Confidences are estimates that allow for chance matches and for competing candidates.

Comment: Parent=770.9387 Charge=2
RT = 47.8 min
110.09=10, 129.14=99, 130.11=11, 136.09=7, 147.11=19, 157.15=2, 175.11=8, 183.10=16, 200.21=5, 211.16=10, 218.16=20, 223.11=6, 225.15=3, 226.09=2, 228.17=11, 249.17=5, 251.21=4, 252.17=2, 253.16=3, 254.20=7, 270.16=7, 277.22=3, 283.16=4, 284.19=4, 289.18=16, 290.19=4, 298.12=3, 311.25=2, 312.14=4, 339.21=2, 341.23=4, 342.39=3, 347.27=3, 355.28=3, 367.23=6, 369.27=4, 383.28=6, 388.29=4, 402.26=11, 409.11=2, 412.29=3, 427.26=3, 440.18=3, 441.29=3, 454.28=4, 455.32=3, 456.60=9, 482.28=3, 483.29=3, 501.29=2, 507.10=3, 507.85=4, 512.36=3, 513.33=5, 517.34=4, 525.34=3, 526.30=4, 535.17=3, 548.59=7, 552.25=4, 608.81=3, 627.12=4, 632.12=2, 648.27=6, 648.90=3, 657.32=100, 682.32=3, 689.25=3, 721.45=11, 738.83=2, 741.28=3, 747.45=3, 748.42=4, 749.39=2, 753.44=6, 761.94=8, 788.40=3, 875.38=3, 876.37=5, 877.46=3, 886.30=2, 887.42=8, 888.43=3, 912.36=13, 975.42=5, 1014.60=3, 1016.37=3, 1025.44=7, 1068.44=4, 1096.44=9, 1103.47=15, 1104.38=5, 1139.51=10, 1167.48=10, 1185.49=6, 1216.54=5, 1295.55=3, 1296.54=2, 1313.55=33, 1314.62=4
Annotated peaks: y1 147.11, y2 218.16, y3 289.18, y4 402.26, y5 517.34, y7 788.40, y8 887.42, y10 1103.47, y12 1313.55, y12^2 657.32, y13^2 721.45, b2 228.17, b5 525.34, b7 753.44, b10 1139.51, y1-H2O 129.14, b2-NH3 211.16, prec-H2O^2 761.94, y8 iso1 888.43, y10 iso1 1104.38, y12 iso1 1314.62
Best hit: VKPLSEVRDDIAAK
Probability: 99%
Molecular formula: C67H117N19O22 | Calculated mass: 1539.8621 Da | Precursor mass error: +0.5 ppm | Measured neutral mass: 1539.863 Da

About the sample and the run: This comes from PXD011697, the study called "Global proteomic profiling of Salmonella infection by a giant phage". Sample organism: Salmonella phage SPN3US. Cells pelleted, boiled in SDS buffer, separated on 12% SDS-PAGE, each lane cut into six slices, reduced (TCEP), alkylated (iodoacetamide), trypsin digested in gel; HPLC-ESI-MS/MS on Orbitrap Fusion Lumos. Sample conditions: material: cells; medium: M9CA medium with glucose. For digestion, trypsin was used. Note that the instrument was Orbitrap Fusion Lumos. Expect fragment mass errors of up to 0.5 m/z.